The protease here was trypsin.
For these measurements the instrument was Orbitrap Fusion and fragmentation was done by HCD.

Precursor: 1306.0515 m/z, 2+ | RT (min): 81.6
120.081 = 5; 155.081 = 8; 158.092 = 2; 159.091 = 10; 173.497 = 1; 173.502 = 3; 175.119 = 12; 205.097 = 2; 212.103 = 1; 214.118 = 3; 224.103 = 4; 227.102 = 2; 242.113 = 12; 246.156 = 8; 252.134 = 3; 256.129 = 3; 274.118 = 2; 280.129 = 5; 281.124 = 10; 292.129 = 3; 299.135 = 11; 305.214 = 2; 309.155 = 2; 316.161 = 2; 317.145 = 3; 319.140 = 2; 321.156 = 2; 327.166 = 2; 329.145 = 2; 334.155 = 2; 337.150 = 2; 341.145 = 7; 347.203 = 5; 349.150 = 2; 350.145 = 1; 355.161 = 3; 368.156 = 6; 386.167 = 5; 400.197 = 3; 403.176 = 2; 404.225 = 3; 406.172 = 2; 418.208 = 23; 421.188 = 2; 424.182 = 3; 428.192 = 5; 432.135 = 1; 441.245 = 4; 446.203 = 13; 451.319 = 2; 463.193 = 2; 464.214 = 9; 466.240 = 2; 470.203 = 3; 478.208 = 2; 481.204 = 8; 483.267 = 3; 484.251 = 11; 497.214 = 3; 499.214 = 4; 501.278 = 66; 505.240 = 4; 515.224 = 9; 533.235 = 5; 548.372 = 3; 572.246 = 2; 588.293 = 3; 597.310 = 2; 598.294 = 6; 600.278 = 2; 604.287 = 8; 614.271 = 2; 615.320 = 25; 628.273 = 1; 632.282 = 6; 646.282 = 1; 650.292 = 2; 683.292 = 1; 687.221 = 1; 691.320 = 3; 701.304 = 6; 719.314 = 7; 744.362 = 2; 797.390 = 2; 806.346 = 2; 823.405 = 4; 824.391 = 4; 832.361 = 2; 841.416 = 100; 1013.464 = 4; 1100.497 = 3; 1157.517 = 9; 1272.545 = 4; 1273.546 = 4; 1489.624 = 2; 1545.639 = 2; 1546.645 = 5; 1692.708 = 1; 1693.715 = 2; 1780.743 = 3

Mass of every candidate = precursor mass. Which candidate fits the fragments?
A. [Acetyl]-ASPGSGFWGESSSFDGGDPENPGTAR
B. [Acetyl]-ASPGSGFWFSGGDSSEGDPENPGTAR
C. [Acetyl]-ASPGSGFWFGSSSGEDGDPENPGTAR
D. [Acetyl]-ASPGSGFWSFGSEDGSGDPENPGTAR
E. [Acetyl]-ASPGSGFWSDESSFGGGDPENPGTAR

Answer: D ([Acetyl]-ASPGSGFWSFGSEDGSGDPENPGTAR). Matched b and y ions per candidate: 13 for A, 14 for B, 14 for C, 19 for D and 14 for E.

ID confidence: near certain
Fragment matches:
mz,ion
120.081,immonium F
155.081,internal-PG
158.092,y1-NH3
159.091,immonium W
175.119,y1
205.097,internal-GF
212.103,internal-NP
224.103,internal-SPG-H2O
227.102,internal-PE
242.113,internal-SPG
246.156,y2
256.129,internal-PGT
274.118,internal-WS
280.129,b3-H2O
292.129,internal-SGF
299.135,internal-PGSG
327.166,a4
329.145,internal-SPGS
334.155,internal-FW
337.150,b4-H2O
341.145,internal-PEN
347.203,y3
349.150,internal-GSGF
355.161,b4
403.176,internal-FWS-H2O
404.225,y4
421.188,internal-FWS
424.182,b5-H2O
446.203,internal-PGSGF
478.208,internal-SGFW
481.204,b6-H2O
483.267,y5-H2O
484.251,y5-NH3
499.214,b6
501.278,y5
597.310,y6-H2O
598.294,y6-NH3
615.320,y6
628.273,b7-H2O
632.282,internal-PGSGFW
646.282,b7
701.304,y14²⁺
744.362,y7
823.405,y8-H2O
824.391,y8-NH3
832.361,b8
841.416,y8
1013.464,y10
1100.497,y11
1157.517,y12
1272.545,y13
1273.546,y13 iso1
1545.639,y16
1692.708,y17
1693.715,y17 iso1